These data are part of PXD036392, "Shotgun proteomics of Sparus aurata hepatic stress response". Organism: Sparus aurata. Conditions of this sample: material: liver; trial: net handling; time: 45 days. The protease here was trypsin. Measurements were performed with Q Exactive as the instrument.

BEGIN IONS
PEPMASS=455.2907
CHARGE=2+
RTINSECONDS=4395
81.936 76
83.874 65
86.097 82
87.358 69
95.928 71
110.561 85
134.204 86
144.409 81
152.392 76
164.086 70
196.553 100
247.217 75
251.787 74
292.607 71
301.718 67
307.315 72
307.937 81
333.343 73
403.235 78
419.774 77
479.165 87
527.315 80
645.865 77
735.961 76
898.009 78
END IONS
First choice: LRLSHKR
Reliability: weak, 60%
Measured neutral mass: 908.567 Da
Peak identities:
527.315	y4
86.097	immonium L/I